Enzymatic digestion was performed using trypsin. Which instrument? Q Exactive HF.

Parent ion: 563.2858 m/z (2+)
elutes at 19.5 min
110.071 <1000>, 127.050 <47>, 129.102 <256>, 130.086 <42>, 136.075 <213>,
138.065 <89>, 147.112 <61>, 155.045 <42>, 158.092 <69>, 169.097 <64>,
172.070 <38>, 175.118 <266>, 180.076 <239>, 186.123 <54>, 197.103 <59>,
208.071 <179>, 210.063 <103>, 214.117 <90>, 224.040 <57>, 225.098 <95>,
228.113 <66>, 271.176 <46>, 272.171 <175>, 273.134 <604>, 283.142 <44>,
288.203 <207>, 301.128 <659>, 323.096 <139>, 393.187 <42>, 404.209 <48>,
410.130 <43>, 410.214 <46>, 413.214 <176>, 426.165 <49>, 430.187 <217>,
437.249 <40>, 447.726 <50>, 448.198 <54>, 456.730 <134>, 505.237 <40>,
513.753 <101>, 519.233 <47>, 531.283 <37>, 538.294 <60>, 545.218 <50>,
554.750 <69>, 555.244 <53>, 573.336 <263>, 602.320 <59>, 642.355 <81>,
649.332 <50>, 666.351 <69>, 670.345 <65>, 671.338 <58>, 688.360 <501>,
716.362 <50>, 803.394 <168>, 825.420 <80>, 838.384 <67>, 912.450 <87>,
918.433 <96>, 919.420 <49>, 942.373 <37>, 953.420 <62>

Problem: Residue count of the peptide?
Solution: Residues: 10.

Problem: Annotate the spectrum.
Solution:
  175.118 y1 +R
  288.203 y2 +L
  573.336 y5 +GVE
  688.360 y6 +N[Deamidated]
  825.420 y7 +H
  413.214 y7²⁺
  912.450 y8 +S
  456.730 y8²⁺
  513.753 y9²⁺ +N
  214.117 b2 +VN
  158.092 y1-NH3
  271.176 y2-NH3
  670.345 y6-H2O
  671.338 y6-NH3
  404.209 y7-H2O²⁺
  447.726 y8-H2O²⁺
  505.237 y9-NH3²⁺
  283.142 b3-H2O
  186.123 a2
  197.103 int(SH-CO)
  225.098 int(SH)
  110.071 imm. H

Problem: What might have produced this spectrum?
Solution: VNSHN[Deamidated]GVELR
How sure: near certain, 99%
Next best: none in contention